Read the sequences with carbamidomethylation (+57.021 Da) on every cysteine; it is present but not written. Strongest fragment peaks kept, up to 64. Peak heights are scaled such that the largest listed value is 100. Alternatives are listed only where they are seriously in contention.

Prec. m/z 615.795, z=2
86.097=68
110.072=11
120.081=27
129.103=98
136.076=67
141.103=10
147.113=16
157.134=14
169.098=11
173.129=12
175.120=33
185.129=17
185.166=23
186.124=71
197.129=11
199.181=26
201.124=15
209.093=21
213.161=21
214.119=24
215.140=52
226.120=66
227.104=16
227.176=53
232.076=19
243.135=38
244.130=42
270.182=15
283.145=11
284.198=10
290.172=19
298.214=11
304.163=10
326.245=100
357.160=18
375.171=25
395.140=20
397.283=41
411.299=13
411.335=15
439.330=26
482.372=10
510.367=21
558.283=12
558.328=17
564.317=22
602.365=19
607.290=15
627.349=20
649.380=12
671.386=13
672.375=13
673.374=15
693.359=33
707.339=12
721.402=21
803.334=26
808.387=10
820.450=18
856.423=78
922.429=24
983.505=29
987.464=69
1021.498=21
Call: DKMYEFLER
How sure: firm, 99%
Modified residues: none | Monoisotopic mass: 1229.5751 Da | Share of listed intensity explained: 34% | Backbone bonds with an ion: 7 of 8 | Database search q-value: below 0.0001 | Neutral mass: 1229.575 Da | Order taken from the database: F6-L7
Peaks accounted for: imm L/I (86.097), imm F (120.081), imm Y (136.076), y1 (175.120), b2-H2O (226.120), b2-NH3 (227.104), b2 (244.130), y2 (304.163), b3-H2O (357.160), b3 (375.171), y8(2+) (558.283), y4 (564.317), precursor-NH3(2+) (607.290), y5 (693.359), y6 (856.423), y7 (987.464)

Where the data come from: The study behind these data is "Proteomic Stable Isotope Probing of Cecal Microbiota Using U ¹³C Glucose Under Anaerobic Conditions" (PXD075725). Digestion protease: trypsin. The instrument was Orbitrap Fusion Lumos, and the fragmentation method was HCD.